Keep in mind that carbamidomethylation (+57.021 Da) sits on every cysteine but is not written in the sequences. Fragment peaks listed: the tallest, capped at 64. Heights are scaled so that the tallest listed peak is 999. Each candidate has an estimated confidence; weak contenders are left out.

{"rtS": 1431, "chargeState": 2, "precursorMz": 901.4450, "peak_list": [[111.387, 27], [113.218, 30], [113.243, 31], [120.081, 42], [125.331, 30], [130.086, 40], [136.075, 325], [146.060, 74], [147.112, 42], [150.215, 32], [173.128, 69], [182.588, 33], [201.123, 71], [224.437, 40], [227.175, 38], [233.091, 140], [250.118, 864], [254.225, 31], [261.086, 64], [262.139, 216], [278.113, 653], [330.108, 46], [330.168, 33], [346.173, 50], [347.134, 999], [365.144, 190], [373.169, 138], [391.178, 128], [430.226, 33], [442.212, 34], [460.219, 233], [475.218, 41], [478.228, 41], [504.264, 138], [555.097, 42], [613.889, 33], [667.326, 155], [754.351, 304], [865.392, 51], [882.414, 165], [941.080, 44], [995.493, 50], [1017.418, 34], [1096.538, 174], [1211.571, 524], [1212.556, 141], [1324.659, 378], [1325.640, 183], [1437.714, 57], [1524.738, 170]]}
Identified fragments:
y1 147.11
y2 262.14
y3 391.18
y4 504.26
y5 667.33
y6 754.35
y7 882.41
y8 995.49
y9 1096.54
y10 1211.57
y11 1324.66
b2 278.11
b3 365.14
b4 478.23
y1-NH3 130.09
y3-H2O 373.17
y7-NH3 865.39
b2-NH3 261.09
b3-H2O 347.13
b4-H2O 460.22
a2 250.12
internal SI-CO 173.13
internal SI 201.12
internal IL 227.18
internal TLQS 430.23
immonium Y 136.08
Proposed sequence: NYSILDTLQSYIEDK
Match confidence: 0.99
PTMs: none | Molecular formula: C80H124N18O29 | Theoretical neutral mass: 1800.8782 Da | Intensity explained: 81% | Cleavages seen: 13 of 14 | Residues the ladder does not order: N1-Y2

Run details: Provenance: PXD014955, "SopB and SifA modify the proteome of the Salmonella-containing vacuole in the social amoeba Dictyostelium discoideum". The study's record names Dictyostelium discoideum and Salmonella enterica subsp. enterica serovar Typhimurium str. 14028S. Experimental condition: fraction: gel slice 2. The sample was digested using trypsin. The instrument in this experiment was Q Exactive; ions were fragmented by HCD.